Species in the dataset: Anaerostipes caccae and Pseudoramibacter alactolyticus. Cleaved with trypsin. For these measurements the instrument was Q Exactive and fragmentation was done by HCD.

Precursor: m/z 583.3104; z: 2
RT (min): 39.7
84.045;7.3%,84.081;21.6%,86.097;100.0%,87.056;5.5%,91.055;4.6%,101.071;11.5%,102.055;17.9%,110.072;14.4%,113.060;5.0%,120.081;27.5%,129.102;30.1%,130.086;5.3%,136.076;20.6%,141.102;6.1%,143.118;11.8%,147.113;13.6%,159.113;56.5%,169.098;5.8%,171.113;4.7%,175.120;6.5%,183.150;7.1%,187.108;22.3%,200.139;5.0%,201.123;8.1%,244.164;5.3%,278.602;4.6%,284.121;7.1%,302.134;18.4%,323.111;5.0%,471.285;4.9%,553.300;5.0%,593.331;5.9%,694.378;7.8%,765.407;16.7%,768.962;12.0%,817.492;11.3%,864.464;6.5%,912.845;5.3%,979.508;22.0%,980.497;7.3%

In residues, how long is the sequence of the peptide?
The peptide is 11 residues long.

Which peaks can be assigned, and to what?
147.113 → y1
593.331 → y5
694.378 → y6
765.407 → y7
979.508 → y9
187.108 → b2
302.134 → b3
129.102 → y1-18
130.086 → y1-17
169.098 → b2-18
284.121 → b3-18
159.113 → a2
143.118 → int. VA-28
171.113 → int. VA
84.045 → Imm-E-18
84.081 → Imm-K-17
86.097 → Imm-L/I
102.055 → Imm-E
120.081 → Imm-F

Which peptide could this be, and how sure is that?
{"SVDVATELGFK": "very high"}

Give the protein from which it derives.
Iron dependent repressor DNA binding domain protein (ANACAC_00536, B0MAG1, Anaerostipes caccae), residues 26 to 36.

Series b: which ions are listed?
b2 and b3.